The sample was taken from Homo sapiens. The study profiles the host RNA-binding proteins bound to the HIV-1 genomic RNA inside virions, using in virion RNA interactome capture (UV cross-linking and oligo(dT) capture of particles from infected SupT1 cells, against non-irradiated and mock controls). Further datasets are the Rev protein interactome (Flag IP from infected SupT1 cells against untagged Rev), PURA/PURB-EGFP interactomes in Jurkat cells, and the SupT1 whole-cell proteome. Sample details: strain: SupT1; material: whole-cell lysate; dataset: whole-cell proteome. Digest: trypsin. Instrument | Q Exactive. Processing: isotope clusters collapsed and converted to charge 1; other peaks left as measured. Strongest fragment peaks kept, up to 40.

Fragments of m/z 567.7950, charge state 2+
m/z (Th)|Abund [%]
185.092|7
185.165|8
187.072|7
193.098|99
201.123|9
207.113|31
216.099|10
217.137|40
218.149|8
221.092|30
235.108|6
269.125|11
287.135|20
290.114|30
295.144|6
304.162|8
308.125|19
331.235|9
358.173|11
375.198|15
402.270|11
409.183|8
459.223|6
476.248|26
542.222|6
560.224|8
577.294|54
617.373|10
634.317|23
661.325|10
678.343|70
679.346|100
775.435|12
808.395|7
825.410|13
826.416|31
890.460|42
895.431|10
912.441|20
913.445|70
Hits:
- LMDGTSQALAK	secure, 99%
Precursor mass error: +0.3 ppm
Explained intensity: 15%
Backbone bonds with an ion: 6 of 10
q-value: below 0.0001
Taxon: Homo sapiens
Residues the ladder does not order: L1-M2, G4-T5, S6-Q7, A10-K11
Fragment matches: 218.149 = y2; 331.235 = y3; 402.270 = y4; 617.373 = y6; 775.435 = y8; 890.460 = y9; 201.123 = y2-NH3; 217.137 = a2